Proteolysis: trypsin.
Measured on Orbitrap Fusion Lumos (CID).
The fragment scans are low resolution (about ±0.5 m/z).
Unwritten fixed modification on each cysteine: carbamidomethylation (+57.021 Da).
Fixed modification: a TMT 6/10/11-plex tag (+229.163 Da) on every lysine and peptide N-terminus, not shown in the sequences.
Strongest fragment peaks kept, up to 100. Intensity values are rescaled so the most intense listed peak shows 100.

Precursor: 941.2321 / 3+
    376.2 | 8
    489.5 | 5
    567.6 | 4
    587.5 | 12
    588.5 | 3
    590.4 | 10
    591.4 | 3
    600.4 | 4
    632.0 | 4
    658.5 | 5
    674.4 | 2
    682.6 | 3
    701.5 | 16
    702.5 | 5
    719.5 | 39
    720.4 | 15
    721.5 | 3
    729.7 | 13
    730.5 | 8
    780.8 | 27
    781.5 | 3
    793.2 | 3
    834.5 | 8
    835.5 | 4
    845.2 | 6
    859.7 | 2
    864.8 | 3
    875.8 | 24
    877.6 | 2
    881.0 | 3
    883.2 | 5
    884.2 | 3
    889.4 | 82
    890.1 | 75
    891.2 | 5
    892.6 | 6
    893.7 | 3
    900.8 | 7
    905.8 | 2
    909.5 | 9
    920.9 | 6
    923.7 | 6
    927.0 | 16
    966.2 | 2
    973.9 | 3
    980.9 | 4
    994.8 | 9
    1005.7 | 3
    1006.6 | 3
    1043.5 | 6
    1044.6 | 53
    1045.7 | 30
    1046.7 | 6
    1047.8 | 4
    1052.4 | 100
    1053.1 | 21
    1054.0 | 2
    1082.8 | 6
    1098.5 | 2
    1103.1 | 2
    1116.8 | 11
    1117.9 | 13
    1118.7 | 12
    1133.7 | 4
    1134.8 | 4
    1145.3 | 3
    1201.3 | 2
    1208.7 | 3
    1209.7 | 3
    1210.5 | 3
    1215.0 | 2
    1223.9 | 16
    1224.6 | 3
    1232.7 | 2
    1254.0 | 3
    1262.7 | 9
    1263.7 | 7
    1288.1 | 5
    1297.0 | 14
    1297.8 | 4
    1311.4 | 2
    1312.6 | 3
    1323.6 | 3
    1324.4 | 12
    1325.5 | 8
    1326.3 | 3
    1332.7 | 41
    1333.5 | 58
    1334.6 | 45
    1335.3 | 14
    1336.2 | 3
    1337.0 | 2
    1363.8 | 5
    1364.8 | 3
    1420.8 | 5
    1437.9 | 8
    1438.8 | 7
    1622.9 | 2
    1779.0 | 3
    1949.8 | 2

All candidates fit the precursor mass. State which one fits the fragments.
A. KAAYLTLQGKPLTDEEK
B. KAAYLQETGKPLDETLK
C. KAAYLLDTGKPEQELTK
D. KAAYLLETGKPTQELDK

B; KAAYLQETGKPLDETLK. Matched b and y ions: 13 for A, 30 for B, 18 for C and 14 for D.

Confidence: almost certain, 99%
What each peak is:
b(13)²⁺: 1052.4
b(10)²⁺: 889.4
y(7): 1044.6
y(4): 719.5
y(7) M+1: 1045.7
y(10)²⁺: 780.8
b(16)²⁺: 1223.9
a(3) or y(8)²⁺: 701.5
y(4) M+1: 720.4
y(16)²⁺: 1117.9
b(3) or y(9)²⁺: 729.7
b(1): 587.5
b(14)²⁺: 1116.8
y(3): 590.4
y(12)²⁺: 909.5
b(7): 1262.7
b(12)²⁺: 994.8
y(5): 834.5
y(1): 376.2
b(7) M+1: 1263.7
y(15)²⁺: 1082.8
b(4): 892.6
y(11)²⁺: 845.2
b(2): 658.5
b(8): 1363.8
b(9): 1420.8
y(2): 489.5
b(7)²⁺: 632.0
y(5) M+1: 835.5
b(6): 1133.7
b(5): 1005.7
y(3) M+1: 591.4
b(1) M+1: 588.5
b(4) M+1: 893.7
b(8)²⁺: 682.6
b(8) M+1: 1364.8